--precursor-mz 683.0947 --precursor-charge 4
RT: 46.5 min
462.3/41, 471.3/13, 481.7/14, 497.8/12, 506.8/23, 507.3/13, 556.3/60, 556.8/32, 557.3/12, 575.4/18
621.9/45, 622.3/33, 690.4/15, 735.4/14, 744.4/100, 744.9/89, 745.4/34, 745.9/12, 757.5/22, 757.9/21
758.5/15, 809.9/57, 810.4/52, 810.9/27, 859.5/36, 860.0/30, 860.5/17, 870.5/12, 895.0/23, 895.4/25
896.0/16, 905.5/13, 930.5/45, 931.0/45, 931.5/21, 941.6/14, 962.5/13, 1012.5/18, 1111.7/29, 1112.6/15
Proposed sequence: GASGSVLNAIAAVMPELWGGSADLGGSNK (confidence 90%)
Monoisotopic mass: 2728.3490 Da | Precursor error: +0.2 ppm | Share of listed intensity explained: 45% | Neutral mass: 2728.350 Da | Order not shown by the fragments: G1-A9, P15-W18, G20-A22, G25-K29
What each peak is: y5 at 462.3 | y6 at 575.4 | y7 at 690.4 | y10 at 905.5 | y11 at 962.5 | y15 2+ at 744.4 | y16 2+ at 809.9 | y17 2+ at 859.5 | y18 2+ at 895.4 | y19 2+ at 930.5 | b9 at 757.5 | b10 at 870.5 | b11 at 941.6 | b12 at 1012.5 | b13 at 1111.7 | b14 2+ at 621.9 | b13 isotope at 1112.6

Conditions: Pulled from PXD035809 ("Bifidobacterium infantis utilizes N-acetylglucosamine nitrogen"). The study covers Bifidobacterium longum subsp. infantis and Bifidobacterium longum subsp. infantis ATCC 15697 = JCM 1222 = DSM 20088. The sample: strain: ATCC 15697 (UMA 272); material: cells; medium: modified MRS with L-cysteine 0.03% only; time: mid-exponential phase. For digestion, trypsin was used. Analysis was carried out on Orbitrap Fusion. Expect fragment mass errors of up to 0.5 m/z.